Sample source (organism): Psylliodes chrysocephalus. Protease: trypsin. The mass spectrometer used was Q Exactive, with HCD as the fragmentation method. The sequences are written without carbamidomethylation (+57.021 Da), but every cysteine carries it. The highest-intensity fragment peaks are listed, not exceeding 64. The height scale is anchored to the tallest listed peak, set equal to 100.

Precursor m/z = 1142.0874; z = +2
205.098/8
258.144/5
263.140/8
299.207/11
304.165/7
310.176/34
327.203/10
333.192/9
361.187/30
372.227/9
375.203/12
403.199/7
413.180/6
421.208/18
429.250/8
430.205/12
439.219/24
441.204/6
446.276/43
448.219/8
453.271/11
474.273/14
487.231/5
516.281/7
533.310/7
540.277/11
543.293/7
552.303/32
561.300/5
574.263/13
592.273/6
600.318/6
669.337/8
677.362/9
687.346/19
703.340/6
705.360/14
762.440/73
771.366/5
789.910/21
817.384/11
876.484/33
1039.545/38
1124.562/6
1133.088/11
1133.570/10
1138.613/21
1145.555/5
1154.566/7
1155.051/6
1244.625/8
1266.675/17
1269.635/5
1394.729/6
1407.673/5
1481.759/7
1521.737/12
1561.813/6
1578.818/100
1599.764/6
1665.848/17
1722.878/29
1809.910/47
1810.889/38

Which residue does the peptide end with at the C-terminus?
Lysine, written K.

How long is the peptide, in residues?
Residue count: 21.

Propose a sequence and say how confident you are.
FGVGISGSPSQQVYNPILEYK, very strong, 99%

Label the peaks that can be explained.
205.098 b2; 258.144 internal GIS; 263.140 internal VY; 304.165 b3; 310.176 y2; 327.203 internal GVGI; 333.192 a4; 361.187 b4; 421.208 y3-H2O; 439.219 y3; 446.276 a5; 453.271 internal PILE; 474.273 b5; 533.310 a6; 540.277 internal PSQQV; 543.293 b6-H2O; 552.303 y4; 561.300 b6; 600.318 b7-H2O; 677.362 a8; 687.346 b8-H2O; 703.340 internal PSQQVY; 705.360 b8; 762.440 y6; 789.910 y13(2+); 876.484 y7; 1039.545 y8; 1133.088 parent-H2O(2+); 1133.570 parent-NH3(2+); 1138.613 y9; 1145.555 b12; 1244.625 b13; 1266.675 y10; 1394.729 y11; 1481.759 y12; 1521.737 b15; 1578.818 y13; 1665.848 y14; 1722.878 y15; 1809.910 y16

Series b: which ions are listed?
b2, b3, b4, b5, b6, b8, b12, b13 and b15.

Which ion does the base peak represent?
m/z 1578.818 represents y13, namely the last 13 residues (PSQQVYNPILEYK), charge 1+.

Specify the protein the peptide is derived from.
Apolipophorin (PSYICH_LOCUS3168, A0A9P0CET2), residues 1079 to 1099.